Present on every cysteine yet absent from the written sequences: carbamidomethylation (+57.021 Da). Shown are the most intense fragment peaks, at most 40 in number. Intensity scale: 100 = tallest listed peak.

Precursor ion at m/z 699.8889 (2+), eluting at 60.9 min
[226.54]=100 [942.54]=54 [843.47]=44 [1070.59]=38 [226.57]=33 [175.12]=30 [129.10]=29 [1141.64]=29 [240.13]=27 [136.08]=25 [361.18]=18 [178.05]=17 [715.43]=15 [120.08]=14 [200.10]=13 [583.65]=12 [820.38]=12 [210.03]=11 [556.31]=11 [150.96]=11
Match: ASVAQVQQILGER
Confidence: 99%
Modified residues: none
Calculated mass: 1397.7627 Da
Error: +0.4 ppm
Explained intensity: 48%
Bond coverage: 6 of 12
Protein match: C-factor (FOMPIDRAFT_60839, S8FMK9)
Residues the ladder does not order: A1-V3, Q7-L10, G11-E12
Peak identities: y8 (942.54), y7 (843.47), y9 (1070.59), y1 (175.12), y10 (1141.64), b3-H2O (240.13), y3 (361.18), int. AQ (200.10), b6 (556.31)

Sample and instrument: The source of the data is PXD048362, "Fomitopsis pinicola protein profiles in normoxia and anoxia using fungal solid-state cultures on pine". Sample origin: Fomitopsis pinicola. Digestion was done with trypsin. Instrument | Orbitrap Exploris 480.